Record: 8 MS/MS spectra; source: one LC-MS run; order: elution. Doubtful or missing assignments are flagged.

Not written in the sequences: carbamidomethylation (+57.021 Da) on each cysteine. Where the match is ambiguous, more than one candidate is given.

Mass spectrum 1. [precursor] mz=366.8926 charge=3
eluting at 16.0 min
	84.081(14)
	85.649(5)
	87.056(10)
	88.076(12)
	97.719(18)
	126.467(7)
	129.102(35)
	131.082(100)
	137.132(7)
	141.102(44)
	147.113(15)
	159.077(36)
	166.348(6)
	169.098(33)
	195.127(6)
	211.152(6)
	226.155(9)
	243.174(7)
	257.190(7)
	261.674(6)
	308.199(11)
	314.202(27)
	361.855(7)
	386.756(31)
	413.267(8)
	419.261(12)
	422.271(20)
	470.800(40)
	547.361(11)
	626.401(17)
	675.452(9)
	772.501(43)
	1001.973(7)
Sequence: unidentified

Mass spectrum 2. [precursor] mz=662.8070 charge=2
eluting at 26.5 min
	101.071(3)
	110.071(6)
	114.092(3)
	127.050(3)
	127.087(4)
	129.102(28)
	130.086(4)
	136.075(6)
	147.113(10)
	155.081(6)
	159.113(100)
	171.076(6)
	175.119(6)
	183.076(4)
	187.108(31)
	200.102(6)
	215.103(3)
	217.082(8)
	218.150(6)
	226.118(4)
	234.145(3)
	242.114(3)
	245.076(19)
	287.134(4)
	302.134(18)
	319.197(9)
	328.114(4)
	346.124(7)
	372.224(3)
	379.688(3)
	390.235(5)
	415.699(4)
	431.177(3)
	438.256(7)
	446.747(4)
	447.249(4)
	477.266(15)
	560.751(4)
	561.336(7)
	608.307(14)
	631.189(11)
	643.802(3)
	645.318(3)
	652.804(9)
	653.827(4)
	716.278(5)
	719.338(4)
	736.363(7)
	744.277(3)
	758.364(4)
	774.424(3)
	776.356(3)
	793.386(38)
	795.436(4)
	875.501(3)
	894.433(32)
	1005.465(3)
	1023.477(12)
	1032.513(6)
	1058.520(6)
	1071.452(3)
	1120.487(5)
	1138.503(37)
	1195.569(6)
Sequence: unassigned

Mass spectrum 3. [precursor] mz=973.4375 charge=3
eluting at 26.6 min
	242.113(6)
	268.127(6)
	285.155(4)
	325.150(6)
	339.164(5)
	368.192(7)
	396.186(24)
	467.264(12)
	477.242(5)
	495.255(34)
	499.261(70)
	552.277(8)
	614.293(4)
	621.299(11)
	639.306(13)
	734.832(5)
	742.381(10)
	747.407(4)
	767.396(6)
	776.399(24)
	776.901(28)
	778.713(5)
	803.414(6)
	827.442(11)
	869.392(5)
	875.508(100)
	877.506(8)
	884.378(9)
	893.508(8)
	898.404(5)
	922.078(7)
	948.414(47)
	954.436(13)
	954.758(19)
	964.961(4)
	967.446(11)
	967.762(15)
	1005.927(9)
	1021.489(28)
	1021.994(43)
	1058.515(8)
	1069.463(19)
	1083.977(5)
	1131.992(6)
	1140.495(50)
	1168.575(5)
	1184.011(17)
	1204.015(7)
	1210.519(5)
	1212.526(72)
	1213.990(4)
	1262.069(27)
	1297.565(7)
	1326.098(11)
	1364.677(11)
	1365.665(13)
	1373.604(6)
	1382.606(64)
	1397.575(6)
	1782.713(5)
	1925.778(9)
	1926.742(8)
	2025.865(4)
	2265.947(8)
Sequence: not identified

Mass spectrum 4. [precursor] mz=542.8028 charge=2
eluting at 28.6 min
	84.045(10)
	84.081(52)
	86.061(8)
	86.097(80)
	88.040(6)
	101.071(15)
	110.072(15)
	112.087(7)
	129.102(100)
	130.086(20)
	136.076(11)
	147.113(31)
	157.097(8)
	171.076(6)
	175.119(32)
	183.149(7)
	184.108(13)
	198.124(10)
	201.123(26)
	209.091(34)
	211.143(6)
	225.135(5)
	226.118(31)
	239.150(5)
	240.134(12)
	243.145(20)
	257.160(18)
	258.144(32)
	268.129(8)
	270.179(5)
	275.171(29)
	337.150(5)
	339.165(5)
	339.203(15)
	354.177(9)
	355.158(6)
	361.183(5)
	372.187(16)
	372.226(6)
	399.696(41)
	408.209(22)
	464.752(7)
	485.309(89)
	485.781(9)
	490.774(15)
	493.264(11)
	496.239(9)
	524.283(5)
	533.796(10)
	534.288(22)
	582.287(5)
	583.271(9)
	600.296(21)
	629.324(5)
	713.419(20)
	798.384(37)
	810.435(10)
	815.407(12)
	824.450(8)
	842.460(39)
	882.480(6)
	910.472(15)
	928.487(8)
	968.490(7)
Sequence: no peptide assigned

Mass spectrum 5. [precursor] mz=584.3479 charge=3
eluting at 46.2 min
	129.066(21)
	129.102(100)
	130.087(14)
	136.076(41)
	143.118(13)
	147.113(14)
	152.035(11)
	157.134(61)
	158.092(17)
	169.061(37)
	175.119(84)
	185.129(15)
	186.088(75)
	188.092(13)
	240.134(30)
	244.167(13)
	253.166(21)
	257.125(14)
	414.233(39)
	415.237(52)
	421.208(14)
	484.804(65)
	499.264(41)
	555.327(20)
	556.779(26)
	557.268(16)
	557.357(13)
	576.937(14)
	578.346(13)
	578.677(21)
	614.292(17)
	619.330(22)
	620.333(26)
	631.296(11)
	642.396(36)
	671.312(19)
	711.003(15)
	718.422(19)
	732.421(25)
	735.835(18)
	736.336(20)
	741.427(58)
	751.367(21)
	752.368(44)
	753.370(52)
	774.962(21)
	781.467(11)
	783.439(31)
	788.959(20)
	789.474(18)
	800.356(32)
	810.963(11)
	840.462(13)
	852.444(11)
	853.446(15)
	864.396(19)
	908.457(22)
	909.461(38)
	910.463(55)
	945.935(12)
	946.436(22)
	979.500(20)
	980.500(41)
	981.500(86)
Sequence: no peptide assigned

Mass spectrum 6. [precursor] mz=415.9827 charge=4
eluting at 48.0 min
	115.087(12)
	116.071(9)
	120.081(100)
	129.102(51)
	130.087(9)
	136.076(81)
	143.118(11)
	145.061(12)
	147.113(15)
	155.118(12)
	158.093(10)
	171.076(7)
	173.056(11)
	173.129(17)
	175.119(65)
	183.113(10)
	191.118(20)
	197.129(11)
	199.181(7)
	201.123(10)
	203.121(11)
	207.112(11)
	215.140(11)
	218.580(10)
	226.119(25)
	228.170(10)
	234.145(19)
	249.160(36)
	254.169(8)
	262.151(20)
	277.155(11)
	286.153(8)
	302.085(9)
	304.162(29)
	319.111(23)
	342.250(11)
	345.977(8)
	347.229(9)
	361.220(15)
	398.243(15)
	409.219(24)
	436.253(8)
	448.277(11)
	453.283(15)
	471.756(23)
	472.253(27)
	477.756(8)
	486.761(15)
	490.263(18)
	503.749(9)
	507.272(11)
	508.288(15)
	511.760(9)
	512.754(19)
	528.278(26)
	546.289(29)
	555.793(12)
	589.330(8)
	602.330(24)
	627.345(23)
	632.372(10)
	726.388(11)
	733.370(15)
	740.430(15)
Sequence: YIIHKYPSLELER
Reliability: 70%
Not ruled out: something else (prob. 30%)
Annotated peaks: 175.119 y1; 304.162 y2; 546.289 y4; 277.155 b2; 158.093 y1-17; 286.153 y2-18; 528.278 y4-18; 627.345 y10-18(2+); 740.430 y12-18(2+); 249.160 a2; 136.076 immonium Y

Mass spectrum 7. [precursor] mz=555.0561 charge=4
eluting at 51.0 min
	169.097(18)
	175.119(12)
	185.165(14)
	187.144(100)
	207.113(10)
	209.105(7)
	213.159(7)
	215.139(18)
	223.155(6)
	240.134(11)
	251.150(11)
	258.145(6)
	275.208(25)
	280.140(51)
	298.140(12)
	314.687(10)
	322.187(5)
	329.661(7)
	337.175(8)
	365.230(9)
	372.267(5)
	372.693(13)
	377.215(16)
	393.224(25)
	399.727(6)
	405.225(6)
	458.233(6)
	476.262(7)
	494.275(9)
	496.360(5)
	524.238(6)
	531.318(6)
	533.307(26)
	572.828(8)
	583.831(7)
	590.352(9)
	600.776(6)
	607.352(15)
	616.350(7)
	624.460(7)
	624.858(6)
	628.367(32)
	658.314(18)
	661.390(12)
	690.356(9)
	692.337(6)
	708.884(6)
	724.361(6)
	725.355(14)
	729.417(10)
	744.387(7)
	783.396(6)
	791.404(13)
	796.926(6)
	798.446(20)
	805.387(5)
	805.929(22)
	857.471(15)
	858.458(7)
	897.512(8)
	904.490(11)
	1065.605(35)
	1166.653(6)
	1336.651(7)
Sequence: not identified

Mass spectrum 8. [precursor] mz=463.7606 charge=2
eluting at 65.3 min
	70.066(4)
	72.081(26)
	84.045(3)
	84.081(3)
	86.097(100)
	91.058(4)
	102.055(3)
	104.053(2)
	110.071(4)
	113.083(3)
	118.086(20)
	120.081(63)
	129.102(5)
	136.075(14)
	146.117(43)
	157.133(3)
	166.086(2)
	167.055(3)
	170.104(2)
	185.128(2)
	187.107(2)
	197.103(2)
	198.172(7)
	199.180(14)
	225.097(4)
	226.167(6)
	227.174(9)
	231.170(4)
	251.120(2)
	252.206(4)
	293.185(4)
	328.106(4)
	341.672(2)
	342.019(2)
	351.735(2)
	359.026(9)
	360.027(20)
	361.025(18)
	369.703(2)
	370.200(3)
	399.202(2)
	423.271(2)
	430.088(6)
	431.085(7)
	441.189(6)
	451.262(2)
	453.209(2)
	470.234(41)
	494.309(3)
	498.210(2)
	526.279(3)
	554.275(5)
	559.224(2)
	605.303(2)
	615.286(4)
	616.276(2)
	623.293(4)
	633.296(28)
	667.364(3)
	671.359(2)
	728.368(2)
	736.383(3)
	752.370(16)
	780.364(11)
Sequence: none found

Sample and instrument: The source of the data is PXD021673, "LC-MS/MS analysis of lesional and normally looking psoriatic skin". The sample originates from Homo sapiens. The peptides result from digestion with trypsin. The measurements used Q Exactive as the mass spectrometer and HCD for fragmentation.